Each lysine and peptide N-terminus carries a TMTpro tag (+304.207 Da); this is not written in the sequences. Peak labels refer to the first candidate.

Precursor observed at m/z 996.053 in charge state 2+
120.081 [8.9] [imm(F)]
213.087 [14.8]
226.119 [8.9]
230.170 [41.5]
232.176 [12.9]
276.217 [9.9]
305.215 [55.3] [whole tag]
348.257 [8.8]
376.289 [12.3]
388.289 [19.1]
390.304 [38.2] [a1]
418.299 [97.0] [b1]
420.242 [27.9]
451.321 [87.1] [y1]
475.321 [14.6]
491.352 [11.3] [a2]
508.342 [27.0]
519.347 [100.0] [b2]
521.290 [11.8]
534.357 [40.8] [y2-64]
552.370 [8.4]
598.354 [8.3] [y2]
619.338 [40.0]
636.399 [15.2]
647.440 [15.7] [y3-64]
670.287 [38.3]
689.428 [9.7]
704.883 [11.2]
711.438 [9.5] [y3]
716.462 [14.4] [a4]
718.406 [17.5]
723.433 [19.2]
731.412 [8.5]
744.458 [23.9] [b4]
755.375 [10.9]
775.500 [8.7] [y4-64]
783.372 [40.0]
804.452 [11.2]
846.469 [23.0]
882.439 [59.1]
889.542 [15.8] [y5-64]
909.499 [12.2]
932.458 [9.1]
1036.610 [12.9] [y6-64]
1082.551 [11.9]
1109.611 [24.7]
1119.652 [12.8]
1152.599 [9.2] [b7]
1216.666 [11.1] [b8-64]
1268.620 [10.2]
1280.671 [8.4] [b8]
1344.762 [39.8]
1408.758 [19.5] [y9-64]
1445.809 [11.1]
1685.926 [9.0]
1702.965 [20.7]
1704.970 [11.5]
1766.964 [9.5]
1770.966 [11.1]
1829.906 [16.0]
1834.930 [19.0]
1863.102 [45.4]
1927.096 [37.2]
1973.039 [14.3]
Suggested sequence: LTPQM[Oxidation]FNQLM[Oxidation]K (prob. 99%)
Modifications: oxidation on M5 and oxidation on M10
Monoisotopic mass: 1990.0877 Da
Share of listed intensity explained: 41%
Cleavages seen: 7 of 10
Protein: Eukaryotic translation initiation factor 4 gamma 3 (Eif4g3, Q80XI3)
Species: Mus musculus
Residues the ladder does not order: P3-Q4, M5-N7

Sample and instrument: The sample was obtained from Mus musculus. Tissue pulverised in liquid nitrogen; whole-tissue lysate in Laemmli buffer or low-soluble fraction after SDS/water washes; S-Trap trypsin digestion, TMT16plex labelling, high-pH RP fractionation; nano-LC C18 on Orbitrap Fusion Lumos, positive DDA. Conditions of this sample: strain: C57BL/6J; genotype: wild type; mixed in run: ages 6, 15, 24 and 30 months. Digestion was done with trypsin. The mass spectrometer used for acquisition was Orbitrap Fusion Lumos.